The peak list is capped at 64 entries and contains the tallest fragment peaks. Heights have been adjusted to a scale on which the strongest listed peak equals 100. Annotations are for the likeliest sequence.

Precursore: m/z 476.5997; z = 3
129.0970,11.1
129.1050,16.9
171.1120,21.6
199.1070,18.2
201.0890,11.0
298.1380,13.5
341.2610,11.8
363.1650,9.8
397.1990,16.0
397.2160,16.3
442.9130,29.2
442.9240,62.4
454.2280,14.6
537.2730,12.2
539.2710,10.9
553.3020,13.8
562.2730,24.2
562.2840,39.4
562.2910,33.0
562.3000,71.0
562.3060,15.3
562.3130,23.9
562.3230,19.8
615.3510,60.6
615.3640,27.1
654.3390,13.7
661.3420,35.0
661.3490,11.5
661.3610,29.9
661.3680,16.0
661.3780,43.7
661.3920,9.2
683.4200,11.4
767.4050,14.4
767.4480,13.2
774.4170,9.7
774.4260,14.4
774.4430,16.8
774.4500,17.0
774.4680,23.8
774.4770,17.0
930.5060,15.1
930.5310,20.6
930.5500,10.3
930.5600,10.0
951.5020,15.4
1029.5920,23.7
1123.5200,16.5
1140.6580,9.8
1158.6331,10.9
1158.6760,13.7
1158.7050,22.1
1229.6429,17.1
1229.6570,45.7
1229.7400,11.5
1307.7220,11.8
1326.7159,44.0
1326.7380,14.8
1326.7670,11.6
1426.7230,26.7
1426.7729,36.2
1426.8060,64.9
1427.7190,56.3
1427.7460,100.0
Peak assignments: y5 = 562.2910, y6 +V = 661.3610, y7 +L = 774.4500, y9 +GV = 930.5310, y10 +V = 1029.5920, y11 +E = 1158.6331, y12 +A = 1229.6570, y12^2 = 615.3510, y13 +P = 1326.7380, y13^3 = 442.9130, b2 +TP = 199.1070, b7 = 654.3390, b8 +L = 767.4480, y11-18 = 1140.6580, b6-18 = 537.2730, a2 = 171.1120, internal-PAE = 298.1380, internal-PAEVG = 454.2280, internal-PAEVGV = 553.3020
Peptide matches: {"TPAEVGVLVGKDRS": "confident, 99%"}
Molecular formula: C61H106N18O21
Theoretical neutral mass: 1426.7780 Da
Precursor error: -0.5 ppm
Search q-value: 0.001
Protein: Profilin-1 (PFN1, P07737)
Order not shown by the fragments: G6-V7, G10-S14

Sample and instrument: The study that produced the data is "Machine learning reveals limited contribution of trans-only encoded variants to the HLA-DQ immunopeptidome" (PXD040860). The sample comes from Homo sapiens. The sample: run type: fraction series; strain: IHW09031; material: HLA-homozygous B lymphoblastoid cells; medium: RPMI with 15% fetal bovine serum and sodium pyruvate; extract: HLA-DQ-bound peptides (SPVL3 antibody affinity eluate); fraction: RP-HPLC fraction 18. Digestion: none; peptides measured without protease treatment. The data come from TripleTOF 5600.